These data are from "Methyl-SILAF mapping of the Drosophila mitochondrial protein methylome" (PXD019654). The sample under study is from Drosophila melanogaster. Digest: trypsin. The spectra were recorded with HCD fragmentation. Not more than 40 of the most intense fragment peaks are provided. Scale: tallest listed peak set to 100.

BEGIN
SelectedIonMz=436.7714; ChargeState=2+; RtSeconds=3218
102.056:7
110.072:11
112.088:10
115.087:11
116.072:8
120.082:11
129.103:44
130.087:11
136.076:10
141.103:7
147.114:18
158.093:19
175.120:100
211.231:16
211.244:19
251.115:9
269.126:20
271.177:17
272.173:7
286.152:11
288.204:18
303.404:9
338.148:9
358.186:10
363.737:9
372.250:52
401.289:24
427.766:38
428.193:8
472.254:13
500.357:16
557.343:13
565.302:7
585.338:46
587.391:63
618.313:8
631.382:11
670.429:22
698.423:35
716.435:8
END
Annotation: 175.120: y1 +R, 288.204: y2 +L, 401.289: y3 +I, 500.357: y4 +V, 587.391: y5 +S, 372.250: y6^2+ +R, 286.152: b2 +ER, 472.254: b4 +SV, 585.338: b5 +I, 698.423: b6 +L, 158.093: y1-NH3, 271.177: y2-NH3, 363.737: y6-NH3^2+, 269.126: b2-NH3, 102.056: a1, 557.343: a5, 670.429: a6, 427.766: prec-H2O^2+, 112.088: immonium R-NH3
Sequences that fit: {"ERSVILR": "almost certain"}
PTMs: none
Monoisotopic mass: 871.5240 Da
Mass error: +4.9 ppm
Share of listed intensity explained: 68%
Bond coverage: 6 of 6
Source protein: Mitochondrial-processing peptidase subunit beta (UQCR-C1, Q9VFF0)
Position in protein: 157-163
Protein's organism: Drosophila melanogaster
Observed mass: 871.528 Da
Residues whose order the peaks leave open: none